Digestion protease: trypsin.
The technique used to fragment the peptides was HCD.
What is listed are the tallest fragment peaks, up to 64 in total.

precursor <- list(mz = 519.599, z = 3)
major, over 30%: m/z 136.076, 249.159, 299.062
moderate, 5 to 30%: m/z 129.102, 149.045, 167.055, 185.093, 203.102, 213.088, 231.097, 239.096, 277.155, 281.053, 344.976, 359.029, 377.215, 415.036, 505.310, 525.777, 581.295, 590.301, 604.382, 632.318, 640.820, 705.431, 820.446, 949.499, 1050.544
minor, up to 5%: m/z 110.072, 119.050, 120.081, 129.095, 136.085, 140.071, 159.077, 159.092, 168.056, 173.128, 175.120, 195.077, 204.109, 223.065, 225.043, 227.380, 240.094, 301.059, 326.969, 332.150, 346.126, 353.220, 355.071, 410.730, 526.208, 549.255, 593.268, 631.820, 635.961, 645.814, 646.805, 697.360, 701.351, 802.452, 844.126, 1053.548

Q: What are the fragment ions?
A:
175.120	y(1)+
377.215	y(3)+
505.310	y(4)+
604.382	y(5)+
705.431	y(6)+
353.220	y(6)++
820.446	y(7)+
410.730	y(7)++
949.499	y(8)+
1050.544	y(9)+
525.777	y(9)++
590.301	y(10)++
640.820	y(11)++
697.360	y(12)++
277.155	b(2)+
802.452	y(7)-H2O+
581.295	y(10)-H2O++
631.820	y(11)-H2O++
632.318	b(11)-H2O++
249.159	a(2)+
185.093	int TT-H2O
203.102	int TT
213.088	int TE-H2O
231.097	int TE
346.126	int TED
136.076	Imm-Y

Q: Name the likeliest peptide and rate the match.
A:
1. YLTETEDTVKTTR (99%)

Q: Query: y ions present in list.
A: y1, y3, y4, y5, y6, y7, y8, y9, y10, y11 and y12.

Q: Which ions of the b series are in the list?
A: b2.

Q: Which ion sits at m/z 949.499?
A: m/z 949.499: y(8)+, the last 8 residues (EDTVKTTR), charge 1+.

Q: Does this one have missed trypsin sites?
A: 1, on the C-terminal side of K10.